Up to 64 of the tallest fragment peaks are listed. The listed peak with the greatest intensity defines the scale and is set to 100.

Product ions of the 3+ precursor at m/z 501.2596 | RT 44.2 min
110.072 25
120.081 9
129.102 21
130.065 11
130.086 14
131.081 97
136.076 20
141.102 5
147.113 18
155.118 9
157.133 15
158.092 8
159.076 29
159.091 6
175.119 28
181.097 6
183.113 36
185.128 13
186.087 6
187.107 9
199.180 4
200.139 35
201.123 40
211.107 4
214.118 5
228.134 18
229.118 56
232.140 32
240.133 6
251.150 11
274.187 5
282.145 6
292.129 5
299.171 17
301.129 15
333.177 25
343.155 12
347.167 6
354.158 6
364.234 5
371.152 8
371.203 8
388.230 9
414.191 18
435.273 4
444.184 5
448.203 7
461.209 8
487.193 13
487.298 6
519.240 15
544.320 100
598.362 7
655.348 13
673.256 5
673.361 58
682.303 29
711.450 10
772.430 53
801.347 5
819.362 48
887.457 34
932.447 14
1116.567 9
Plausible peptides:
* SANIALIHYADGEK, probability 99%
Mods: none
Calculated monoisotopic mass: 1500.7573 Da
Precursor error: -0.2 ppm
Share of listed intensity explained: 35%
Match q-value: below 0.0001
Protein match: Large ribosomal subunit protein uL2 (rplB, A0A0B6AN09)
Protein's organism: Priestia megaterium
Order not shown by the fragments: S1-A2, N3-I4, A5-L6, G12-E13
Peak annotations:
110.072 25 imm H
120.081 9 ?
129.102 21 y1-H2O
130.065 11 ?
130.086 14 y1-NH3
131.081 97 a2
136.076 20 imm Y
141.102 5 ?
147.113 18 y1
155.118 9 ?
157.133 15 ?
158.092 8 ?
159.076 29 b2
159.091 6 ?
175.119 28 ?
181.097 6 ?
183.113 36 ?
185.128 13 ?
186.087 6 ?
187.107 9 ?
199.180 4 ?
200.139 35 ?
201.123 40 ?
211.107 4 ?
214.118 5 ?
228.134 18 ?
229.118 56 ?
232.140 32 ?
240.133 6 ?
251.150 11 ?
274.187 5 ?
282.145 6 ?
292.129 5 ?
299.171 17 int(ANI)
301.129 15 ?
333.177 25 y3
343.155 12 ?
347.167 6 ?
354.158 6 ?
364.234 5 int(LIH)
371.152 8 ?
371.203 8 ?
388.230 9 ?
414.191 18 ?
435.273 4 int(ALIH)
444.184 5 ?
448.203 7 y4
461.209 8 ?
487.193 13 int(HYAD)
487.298 6 ?
519.240 15 y5
544.320 100 ?
598.362 7 ?
655.348 13 ?
673.256 5 ?
673.361 58 ?
682.303 29 y6
711.450 10 ?
772.430 53 ?
801.347 5 y7-H2O
819.362 48 y7
887.457 34 ?
932.447 14 y8
1116.567 9 y10
Another precursor seems to contribute: IDVEGVNVR [z=2] - 175.119 y1; 229.118 b2; 274.187 y2; 388.230 y3; 487.298 y4; 544.320 y5; 673.361 y6; 772.430 y7; 887.457 y8

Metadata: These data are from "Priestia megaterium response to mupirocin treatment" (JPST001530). Material from Priestia megaterium NBRC 15308 = ATCC 14581 was analysed. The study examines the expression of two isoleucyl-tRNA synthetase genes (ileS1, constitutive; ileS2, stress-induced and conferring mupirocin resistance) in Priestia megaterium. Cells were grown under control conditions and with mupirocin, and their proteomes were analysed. The sample: strain: NBRC 15308 (ATCC 14581). The protease here was trypsin. Acquired on Q Exactive.